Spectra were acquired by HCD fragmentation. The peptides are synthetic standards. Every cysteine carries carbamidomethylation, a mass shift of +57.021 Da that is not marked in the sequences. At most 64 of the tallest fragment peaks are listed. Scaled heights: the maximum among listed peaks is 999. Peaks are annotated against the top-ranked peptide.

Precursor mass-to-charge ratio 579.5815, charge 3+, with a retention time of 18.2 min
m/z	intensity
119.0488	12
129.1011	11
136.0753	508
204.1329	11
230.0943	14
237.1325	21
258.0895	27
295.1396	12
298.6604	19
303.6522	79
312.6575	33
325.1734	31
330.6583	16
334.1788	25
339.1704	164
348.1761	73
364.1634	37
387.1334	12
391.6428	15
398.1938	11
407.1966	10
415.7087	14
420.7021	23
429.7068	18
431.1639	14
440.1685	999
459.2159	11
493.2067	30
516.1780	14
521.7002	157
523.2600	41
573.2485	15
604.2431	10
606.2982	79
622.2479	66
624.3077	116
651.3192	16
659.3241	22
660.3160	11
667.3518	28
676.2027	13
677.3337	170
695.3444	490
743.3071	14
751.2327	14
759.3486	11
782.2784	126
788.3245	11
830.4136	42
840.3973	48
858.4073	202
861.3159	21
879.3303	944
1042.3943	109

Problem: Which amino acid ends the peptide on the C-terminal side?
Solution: It is lysine (K).

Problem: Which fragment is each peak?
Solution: 204.1329 y2 +GK; 364.1634 y3 +C; 493.2067 y4 +E; 622.2479 y5 +E; 782.2784 y6 +C; 391.6428 y6++; 879.3303 y7 +P; 440.1685 y7++; 1042.3943 y8 +Y; 521.7002 y8++; 237.1325 b2 +VH; 523.2600 b5 +TGQ; 624.3077 b6 +T; 312.6575 b6++; 695.3444 b7 +A; 348.1761 b7++; 858.4073 b8 +Y; 429.7068 b8++; 129.1011 y1-H2O; 604.2431 y5-H2O; 861.3159 y7-H2O; 431.1639 y7-H2O++; 606.2982 b6-H2O; 303.6522 b6-H2O++; 677.3337 b7-H2O; 339.1704 b7-H2O++; 840.3973 b8-H2O; 420.7021 b8-H2O++; 667.3518 a7; 830.4136 a8; 230.0943 internal-PC-CO; 258.0895 internal-PC; 387.1334 internal-PCE; 516.1780 internal-PCEE; 676.2027 internal-PCEEC; 136.0753 imm(Y)

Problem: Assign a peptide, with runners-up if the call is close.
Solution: VHTGQTAYPCEECGK (confidence 99%)